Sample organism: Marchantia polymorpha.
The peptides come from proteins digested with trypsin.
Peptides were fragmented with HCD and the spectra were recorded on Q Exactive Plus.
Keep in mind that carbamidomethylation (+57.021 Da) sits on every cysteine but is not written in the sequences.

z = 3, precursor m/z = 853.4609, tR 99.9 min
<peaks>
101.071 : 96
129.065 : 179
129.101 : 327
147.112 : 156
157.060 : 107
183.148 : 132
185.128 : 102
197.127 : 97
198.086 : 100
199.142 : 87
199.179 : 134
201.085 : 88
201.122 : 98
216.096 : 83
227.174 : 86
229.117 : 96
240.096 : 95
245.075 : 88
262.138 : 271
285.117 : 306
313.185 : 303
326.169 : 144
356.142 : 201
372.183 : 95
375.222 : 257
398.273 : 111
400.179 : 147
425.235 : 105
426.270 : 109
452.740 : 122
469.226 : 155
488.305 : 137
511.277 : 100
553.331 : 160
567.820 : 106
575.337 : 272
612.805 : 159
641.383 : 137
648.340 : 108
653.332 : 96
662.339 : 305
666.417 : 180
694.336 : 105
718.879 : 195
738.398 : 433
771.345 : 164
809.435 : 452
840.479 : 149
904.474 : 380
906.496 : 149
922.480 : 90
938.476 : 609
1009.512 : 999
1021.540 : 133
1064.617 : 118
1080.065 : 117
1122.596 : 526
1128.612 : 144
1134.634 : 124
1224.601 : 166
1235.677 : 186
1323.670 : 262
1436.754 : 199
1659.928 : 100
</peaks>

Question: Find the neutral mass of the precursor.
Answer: The value is 2557.361 Da, the product of (m/z − 1.00728) and 3.

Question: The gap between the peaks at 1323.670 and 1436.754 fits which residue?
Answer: Measured gap 113.084 versus residue mass 113.084: a match to leucine or isoleucine (L/I).

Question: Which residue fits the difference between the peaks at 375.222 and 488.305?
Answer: Taking the difference yields 113.083, in agreement with leucine or isoleucine (L/I), residue mass 113.084.

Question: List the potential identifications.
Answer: GASSPEEIKPVEVLIAEAYSIIDK
Confidence: 99%
Other candidates: none in contention

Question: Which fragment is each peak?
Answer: 147.112 y1; 262.138 y2; 375.222 y3; 488.305 y4; 575.337 y5; 738.398 y6; 809.435 y7; 938.476 y8; 1009.512 y9; 1122.596 y10; 1235.677 y11; 1128.612 y20²⁺; 129.065 b2; 216.096 b3; 400.179 b5; 771.345 b8; 1224.601 b12; 612.805 b12²⁺; 1323.670 b13; 662.339 b13²⁺; 1436.754 b14; 718.879 b14²⁺; 129.101 y1-H2O; 198.086 b3-H2O; 285.117 b4-H2O; 653.332 b13-H2O²⁺; 101.071 a2; 372.183 a5; 185.128 internal-IA; 197.127 internal-PV; 199.179 internal-LI-CO; 201.085 internal-AE; 201.122 internal-SI; 227.174 internal-LI; 229.117 internal-VE; 326.169 internal-PVE; 356.142 internal-PEE; 425.235 internal-PVEV; 469.226 internal-PEEI

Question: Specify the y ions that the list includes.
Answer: y1, y2, y3, y4, y5, y6, y7, y8, y9, y10, y11 and y20.

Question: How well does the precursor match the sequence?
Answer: m/z calculated: 853.4582. Resulting error: +3.2 ppm.

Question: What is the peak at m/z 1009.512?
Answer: The m/z 1009.512 peak is y9, meaning the last 9 residues (AEAYSIIDK), charge 1+.

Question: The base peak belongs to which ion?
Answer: The ion y9 gives the peak at m/z 1009.512; it corresponds to the last 9 residues (AEAYSIIDK), charge 1+.